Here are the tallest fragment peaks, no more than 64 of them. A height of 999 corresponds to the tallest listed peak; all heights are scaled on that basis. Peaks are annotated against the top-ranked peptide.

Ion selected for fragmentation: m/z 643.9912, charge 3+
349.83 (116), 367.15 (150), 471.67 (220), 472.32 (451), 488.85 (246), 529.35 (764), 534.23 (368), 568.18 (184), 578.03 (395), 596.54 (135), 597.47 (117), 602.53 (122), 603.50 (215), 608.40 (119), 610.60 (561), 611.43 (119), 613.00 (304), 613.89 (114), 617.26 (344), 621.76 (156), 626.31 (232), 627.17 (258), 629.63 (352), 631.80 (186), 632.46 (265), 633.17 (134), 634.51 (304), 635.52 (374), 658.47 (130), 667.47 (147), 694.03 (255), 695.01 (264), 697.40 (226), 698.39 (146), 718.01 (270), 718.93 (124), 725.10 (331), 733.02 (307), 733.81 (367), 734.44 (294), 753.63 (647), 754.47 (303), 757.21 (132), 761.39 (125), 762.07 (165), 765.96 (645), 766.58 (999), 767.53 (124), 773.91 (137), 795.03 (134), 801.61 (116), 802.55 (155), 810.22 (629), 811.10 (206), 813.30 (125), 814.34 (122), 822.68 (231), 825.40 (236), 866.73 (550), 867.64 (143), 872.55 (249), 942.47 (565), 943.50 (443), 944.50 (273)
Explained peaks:
578.03	y14+++
603.50	y9++
610.60	y15+++
617.26	b11++
658.47	b12-H2O++ or y10-H2O++
667.47	y10++ or b12++
718.01	y11++
733.02	b13++
753.63	y12++
810.22	y13++
813.30	y6
866.73	y14++
Rank 1: TPLLATKNDYDTMYKR [0.99]
PTMs: none; Chemical formula: C85H136N22O27S; Precursor error: -7.7 ppm; Source protein: Acetyl-coenzyme A synthetase (CHLRE_07g353450v5, A8JFR9); Observed mass: 1928.952 Da; Order not shown by the fragments: T6-K7, N8-Y10, T12-M13, Y14-R16

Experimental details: Sample: Chlamydomonas reinhardtii. Sample details: run type: fraction series; strain: UTEX 2337 (cell wall-less); material: whole cells; extract: nuclear extract (CelLytic PN kit); method: size exclusion fractionation (BioSep-SEC-s4000), Orbitrap Fusion; fraction: 34. Enzyme used for proteolysis: trypsin. Low-resolution MS/MS; allow 0.5 m/z on fragment masses.